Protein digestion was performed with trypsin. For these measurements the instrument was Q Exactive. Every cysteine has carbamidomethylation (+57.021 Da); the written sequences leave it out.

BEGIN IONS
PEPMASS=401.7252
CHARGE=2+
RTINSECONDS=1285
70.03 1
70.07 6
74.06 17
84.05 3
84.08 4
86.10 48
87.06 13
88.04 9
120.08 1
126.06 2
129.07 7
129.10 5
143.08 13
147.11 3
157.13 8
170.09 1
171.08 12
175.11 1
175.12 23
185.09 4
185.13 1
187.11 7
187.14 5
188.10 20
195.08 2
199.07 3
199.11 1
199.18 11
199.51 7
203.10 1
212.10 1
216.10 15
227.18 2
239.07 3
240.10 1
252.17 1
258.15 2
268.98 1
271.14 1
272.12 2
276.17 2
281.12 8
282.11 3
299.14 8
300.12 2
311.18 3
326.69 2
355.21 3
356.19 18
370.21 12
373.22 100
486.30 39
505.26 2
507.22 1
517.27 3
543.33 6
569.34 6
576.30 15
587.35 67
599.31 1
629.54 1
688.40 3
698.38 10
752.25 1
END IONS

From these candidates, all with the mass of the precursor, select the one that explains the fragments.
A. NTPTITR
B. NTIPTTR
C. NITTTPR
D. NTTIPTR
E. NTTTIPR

D fits best. In terms of matched b and y ions, the counts are 5 for A, 5 for B, 3 for C, 7 for D and 5 for E.

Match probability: 0.99
Ions assigned:
175.12 y1
276.17 y2
373.22 y3
486.30 y4
587.35 y5
688.40 y6
216.10 b2
355.21 y3-H2O
356.19 y3-NH3
569.34 y5-H2O
199.07 b2-NH3
299.14 b3-H2O
300.12 b3-NH3
87.06 a1
188.10 a2
175.11 int TT-CO
185.09 int TT-H2O
199.11 int PT
203.10 int TT
70.07 imm(P)
74.06 imm(T)
86.10 imm(L/I)